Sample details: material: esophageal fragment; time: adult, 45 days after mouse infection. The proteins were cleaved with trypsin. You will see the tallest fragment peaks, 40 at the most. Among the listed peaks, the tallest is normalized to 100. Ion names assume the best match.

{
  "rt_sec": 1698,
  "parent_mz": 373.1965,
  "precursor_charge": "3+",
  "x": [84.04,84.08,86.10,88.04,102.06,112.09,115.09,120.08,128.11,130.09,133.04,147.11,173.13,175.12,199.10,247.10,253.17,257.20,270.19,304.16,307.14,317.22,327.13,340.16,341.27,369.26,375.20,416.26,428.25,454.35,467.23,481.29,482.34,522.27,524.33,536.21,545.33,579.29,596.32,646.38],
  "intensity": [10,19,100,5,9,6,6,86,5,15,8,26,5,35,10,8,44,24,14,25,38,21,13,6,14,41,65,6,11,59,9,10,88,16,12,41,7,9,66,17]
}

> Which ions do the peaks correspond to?
y1 175.12 | y2 304.16 | y3 375.20 | y4 522.27 | b2 270.19 | b4 481.29 | b5 596.32 | b2-NH3 253.17 | b5-NH3 579.29 | internal-PND 327.13 | immonium E-H2O 84.04 | immonium L/I 86.10 | immonium D 88.04 | immonium E 102.06 | immonium R-NH3 112.09 | immonium F 120.08

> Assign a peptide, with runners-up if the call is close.
LRPNDFAER
Estimated probability: 0.99

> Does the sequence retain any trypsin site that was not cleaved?
Zero.

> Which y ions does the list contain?
y1, y2, y3 and y4.

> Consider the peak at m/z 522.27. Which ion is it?
That's y4 at m/z 522.27, in other words the last 4 residues (FAER), charge 1+.

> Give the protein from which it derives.
Large ribosomal subunit protein uL2 (G4LY29), residues 29 to 37.